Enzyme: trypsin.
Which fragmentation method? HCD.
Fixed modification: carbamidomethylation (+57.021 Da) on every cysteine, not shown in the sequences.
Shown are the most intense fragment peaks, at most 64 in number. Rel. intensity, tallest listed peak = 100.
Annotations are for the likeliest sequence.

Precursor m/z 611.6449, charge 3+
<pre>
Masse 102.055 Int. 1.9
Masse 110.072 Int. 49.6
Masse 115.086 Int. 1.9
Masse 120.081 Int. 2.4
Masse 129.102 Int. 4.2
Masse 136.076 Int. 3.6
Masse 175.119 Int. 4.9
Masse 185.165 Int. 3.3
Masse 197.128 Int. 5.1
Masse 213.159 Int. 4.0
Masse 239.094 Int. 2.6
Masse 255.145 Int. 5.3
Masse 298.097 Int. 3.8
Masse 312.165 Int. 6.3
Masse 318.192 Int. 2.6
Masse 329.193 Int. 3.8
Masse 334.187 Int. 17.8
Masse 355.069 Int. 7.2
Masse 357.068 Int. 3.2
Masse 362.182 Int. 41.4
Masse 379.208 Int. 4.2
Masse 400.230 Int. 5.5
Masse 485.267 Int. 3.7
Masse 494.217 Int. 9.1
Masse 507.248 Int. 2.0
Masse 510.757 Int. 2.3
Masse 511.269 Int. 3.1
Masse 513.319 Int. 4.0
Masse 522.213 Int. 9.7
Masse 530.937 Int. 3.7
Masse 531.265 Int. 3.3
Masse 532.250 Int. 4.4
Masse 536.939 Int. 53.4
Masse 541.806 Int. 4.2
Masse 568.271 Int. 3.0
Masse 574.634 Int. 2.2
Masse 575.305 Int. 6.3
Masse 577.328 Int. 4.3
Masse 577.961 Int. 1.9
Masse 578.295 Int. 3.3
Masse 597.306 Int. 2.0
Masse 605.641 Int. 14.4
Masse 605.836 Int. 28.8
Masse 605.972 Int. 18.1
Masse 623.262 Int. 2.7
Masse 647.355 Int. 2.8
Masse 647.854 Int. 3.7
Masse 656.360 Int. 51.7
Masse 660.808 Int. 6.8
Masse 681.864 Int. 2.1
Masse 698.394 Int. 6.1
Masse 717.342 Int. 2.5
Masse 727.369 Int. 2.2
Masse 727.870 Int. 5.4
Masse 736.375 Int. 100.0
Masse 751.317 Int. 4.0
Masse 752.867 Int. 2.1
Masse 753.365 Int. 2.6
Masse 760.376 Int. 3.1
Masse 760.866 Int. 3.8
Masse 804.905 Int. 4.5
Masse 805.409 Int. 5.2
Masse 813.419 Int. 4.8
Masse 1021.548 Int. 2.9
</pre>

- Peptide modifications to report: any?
  Reportable modification: yes; cyclisation to pyroglutamate on the N-terminus.

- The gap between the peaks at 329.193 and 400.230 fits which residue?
  Gap 71.037: alanine (A), residue mass 71.037.

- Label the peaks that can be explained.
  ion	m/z
y1	175.119
y3	329.193
y4	400.230
y5	513.319
y7	698.394
y8	813.419
y9++	485.267
y10++	541.806
y11++	577.328
y12++	605.836
y13++	656.360
y14++	736.375
y15++	804.905
y15+++	536.939
y16+++	574.634
b3	362.182
b4	522.213
b5	623.262
b7	751.317
b9++	510.757
b10++	568.271
b12++	660.808
b14++	752.867
y2-NH3	255.145
y3-NH3	312.165
y13-H2O++	647.355
y13-NH3++	647.854
y14-H2O++	727.369
y14-NH3++	727.870
a2	197.128
a3	334.187
a4	494.217
parent-H2O+++	605.641
parent-NH3+++	605.972
internal-HC	298.097
immonium H	110.072
b14++ M+1	753.365
y15++ M+1	805.409

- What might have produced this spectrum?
    (-17.03)-QLHCTGALRDGQLAGPR - 0.99